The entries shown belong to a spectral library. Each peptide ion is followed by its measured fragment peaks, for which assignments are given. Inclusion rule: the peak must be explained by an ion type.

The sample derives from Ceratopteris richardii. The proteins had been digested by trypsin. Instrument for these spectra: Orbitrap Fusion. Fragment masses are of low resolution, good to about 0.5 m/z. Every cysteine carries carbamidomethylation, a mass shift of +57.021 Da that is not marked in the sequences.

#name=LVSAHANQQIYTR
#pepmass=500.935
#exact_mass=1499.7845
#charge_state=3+
|Mass|Intensity|ion|
|:---|:---|:---|
|185.10|33|a2|
|213.13|67|b2|
|411.23|70|b8 2+|
|439.26|181|y3|
|466.18|94|b9-H2O 2+|
|475.36|179|b9 2+|
|531.76|76|b10 2+|
|552.32|116|y4|
|636.31|157|y11-NH3 2+ or y11-H2O 2+|
|644.90|999|y11 2+|
|680.34|60|y5|
|681.33|16|y5 M+1|
|693.29|32|b7|
|694.29|12|b7 M+1|
ID confidence: firm

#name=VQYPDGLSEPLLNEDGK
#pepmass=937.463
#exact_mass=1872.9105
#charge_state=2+
|Mass|Intensity|ion|
|:---|:---|:---|
|391.18|242|b3|
|586.21|140|b5-NH3|
|742.60|471|y14 2+|
|773.34|492|b7|
|774.35|201|b7 M+1|
|823.85|999|y15 2+|
|885.44|405|y8|
|1014.43|192|y9|
|1101.61|323|y10|
|1102.61|136|y10 M+1|
|1312.65|109|b12|
|1483.71|858|y14|
|1484.77|355|y14 M+1|
|1646.82|223|y15|
ID confidence: firm